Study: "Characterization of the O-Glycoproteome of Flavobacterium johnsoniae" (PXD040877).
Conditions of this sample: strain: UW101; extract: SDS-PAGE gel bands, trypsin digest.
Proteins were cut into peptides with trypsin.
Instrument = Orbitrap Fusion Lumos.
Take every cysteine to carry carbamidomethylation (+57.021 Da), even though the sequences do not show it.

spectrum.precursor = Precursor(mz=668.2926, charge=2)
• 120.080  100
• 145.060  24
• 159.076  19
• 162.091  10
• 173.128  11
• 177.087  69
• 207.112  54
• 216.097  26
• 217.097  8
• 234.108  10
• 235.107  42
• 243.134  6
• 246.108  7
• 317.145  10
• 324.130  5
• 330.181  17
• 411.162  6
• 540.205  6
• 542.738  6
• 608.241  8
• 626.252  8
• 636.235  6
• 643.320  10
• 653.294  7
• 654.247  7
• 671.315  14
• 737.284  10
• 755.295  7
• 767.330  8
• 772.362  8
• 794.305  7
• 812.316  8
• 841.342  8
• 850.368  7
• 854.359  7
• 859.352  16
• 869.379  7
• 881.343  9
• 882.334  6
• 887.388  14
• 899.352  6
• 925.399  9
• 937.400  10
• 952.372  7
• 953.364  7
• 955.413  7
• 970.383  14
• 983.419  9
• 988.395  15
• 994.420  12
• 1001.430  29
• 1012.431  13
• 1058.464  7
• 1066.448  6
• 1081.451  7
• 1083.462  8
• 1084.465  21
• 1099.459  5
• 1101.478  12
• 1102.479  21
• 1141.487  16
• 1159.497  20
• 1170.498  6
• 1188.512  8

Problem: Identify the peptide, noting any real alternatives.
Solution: FSIEGHTDNTGSA
Estimated confidence: 99%

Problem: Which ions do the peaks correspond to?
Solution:
mz,ion
177.087,y2
234.108,y3
859.352,y9
988.395,y10
1101.478,y11
1188.512,y12
235.107,b2
671.315,b6
772.362,b7
887.388,b8
1001.430,b9
1102.479,b10
1159.497,b11
159.076,y2-H2O
216.097,y3-H2O
317.145,y4-H2O
841.342,y9-H2O
970.383,y10-H2O
1083.462,y11-H2O
1170.498,y12-H2O
217.097,b2-H2O
330.181,b3-H2O
869.379,b8-H2O
983.419,b9-H2O
1084.465,b10-H2O
542.738,b10-H2O 2+
1141.487,b11-H2O
207.112,a2
643.320,a6
145.060,int. GS
243.134,int. IE
246.108,int. TGS
324.130,int. EGH
411.162,int. GHTD
120.080,Imm-F

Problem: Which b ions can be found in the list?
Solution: b2, b6, b7, b8, b9, b10 and b11.

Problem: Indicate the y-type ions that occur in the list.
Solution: y2, y3, y9, y10, y11 and y12.

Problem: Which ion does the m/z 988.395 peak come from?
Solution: The peak at m/z 988.395 is y10: the last 10 residues (EGHTDNTGSA), charge 1+.

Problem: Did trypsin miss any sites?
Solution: Missed cleavages: none.